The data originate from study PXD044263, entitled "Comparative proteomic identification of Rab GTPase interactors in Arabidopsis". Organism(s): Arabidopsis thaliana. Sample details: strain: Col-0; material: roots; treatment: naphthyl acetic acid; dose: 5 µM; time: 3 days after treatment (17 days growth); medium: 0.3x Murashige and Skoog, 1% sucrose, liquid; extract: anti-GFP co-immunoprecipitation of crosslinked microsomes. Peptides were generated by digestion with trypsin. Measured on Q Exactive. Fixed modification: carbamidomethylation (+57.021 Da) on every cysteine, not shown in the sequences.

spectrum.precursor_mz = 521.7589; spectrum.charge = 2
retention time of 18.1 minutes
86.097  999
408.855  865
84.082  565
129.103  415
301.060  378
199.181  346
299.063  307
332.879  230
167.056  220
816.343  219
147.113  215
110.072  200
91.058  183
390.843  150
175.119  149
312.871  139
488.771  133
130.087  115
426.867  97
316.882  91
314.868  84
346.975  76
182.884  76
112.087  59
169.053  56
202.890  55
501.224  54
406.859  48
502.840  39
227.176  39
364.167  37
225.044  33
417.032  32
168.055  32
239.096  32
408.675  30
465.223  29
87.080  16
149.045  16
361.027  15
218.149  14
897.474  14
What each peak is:
- y1 +K, 147.113
- y3 +GC, 364.167
- y4 +H, 501.224
- y7 +SNN, 816.343
- y7 2+, 408.675
- y8 2+ +L, 465.223
- b2 +LL, 227.176
- y1-H2O, 129.103
- y1-NH3, 130.087
- a2, 199.181
- imm. K-NH3, 84.082
- imm. L/I, 86.097
- imm. H, 110.072
Best match: LLSNNHGCK - confident, 99%
Formula: C42H71N15O14S
Stretches of unproven order: S3-N5, G7-C8